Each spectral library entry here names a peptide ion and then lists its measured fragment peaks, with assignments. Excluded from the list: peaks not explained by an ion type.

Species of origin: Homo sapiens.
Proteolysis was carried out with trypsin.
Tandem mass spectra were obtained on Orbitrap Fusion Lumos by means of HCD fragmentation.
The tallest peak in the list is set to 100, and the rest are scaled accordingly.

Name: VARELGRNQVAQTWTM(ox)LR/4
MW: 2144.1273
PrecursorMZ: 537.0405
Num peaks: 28
159.092 96 immonium W
175.119 20 y1
260.140 8 int. TW-CO
271.178 5 y2-NH3
288.135 5 int. TW
288.204 15 y2
342.193 12 b9 3+
353.173 10 y5-NH3 2+
371.241 20 y3-CH4SO
435.240 26 y3
448.757 14 b8 2+
449.258 14 b8 2+ isotope
472.289 82 y4-CH4SO
504.274 12 b9-NH3 2+
512.787 97 b9 2+
553.810 5 b10-NH3 2+
562.322 57 b10 2+
597.841 100 b11 2+
658.368 36 y5-CH4SO
661.869 80 b12 2+
703.388 25 b13-H2O 2+
703.887 26 b13-NH3 2+
712.394 39 b13 2+
722.367 30 y5
759.415 27 y6-CH4SO
823.415 18 y6
887.475 7 y7-CH4SO
1007.538 8 b9-NH3
Confidence: very strong

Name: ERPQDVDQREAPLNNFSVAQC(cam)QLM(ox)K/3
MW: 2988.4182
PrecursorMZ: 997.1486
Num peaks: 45
120.080 9 immonium F
129.102 24 y1-H2O
130.086 10 y1-NH3
133.043 10 immonium C(cam)
147.112 15 y1
200.103 9 int. AQ
226.118 7 int. PQ
230.150 29 y2-CH4SO
269.124 42 b2-NH3
276.137 6 y2-H2O
286.151 27 b2
289.096 26 int. QC(cam)
294.148 30 y2
325.187 7 int. PLN
341.145 8 int. PQD
343.234 16 y3-CH4SO
402.180 7 int. C(cam)QL
407.232 9 y3
626.289 40 b5
631.323 11 y5-CH4SO
662.816 17 b11 2+
711.344 8 b12 2+
725.354 6 b6
767.883 12 b13 2+
768.391 15 b13 2+ isotope
822.374 11 b7-H2O
824.906 17 b14 2+
830.417 9 y7-CH4SO
840.385 100 b7
881.927 25 b15 2+
955.460 12 b16 2+
975.810 11 precursor-CH4SO 3+
989.970 20 b17-H2O 2+
998.976 21 b17 2+
1016.514 6 y9-CH4SO
1048.511 20 b18 2+
1075.526 7 y18 2+
1084.029 26 b19 2+
1139.556 8 b20-NH3 2+
1148.059 26 b20 2+
1182.566 9 y20 2+
1228.077 10 b21 2+
1283.599 7 b22-NH3 2+
1292.101 13 b22 2+
1307.596 12 b11-NH3
Confidence: very strong